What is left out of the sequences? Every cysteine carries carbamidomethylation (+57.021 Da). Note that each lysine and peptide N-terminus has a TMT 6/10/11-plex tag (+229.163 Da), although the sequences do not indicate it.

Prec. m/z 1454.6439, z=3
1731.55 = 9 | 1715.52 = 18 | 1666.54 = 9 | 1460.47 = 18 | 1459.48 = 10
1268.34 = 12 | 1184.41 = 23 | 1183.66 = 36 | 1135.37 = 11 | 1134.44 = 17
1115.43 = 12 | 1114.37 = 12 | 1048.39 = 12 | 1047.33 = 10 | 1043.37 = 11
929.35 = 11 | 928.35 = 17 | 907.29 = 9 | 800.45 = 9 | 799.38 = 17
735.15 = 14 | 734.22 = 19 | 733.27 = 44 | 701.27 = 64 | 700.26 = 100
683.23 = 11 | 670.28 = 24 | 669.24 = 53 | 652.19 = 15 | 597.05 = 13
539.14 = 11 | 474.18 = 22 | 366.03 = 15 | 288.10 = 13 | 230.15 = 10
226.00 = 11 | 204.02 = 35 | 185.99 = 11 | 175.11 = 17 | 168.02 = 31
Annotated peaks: -
Matches: unknown
Measured neutral mass: 4360.910 Da

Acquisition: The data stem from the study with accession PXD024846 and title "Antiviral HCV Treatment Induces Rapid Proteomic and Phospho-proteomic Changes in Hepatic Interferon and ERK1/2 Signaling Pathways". Species: Homo sapiens. Recorded for this sample: material: liver biopsy; clinical group: chronic hepatitis C virus infection; treatment: before and after direct-acting antiviral therapy mixed in TMT plex. Spectrometer: Orbitrap Fusion. Low-resolution MS/MS; allow 0.5 m/z on fragment masses.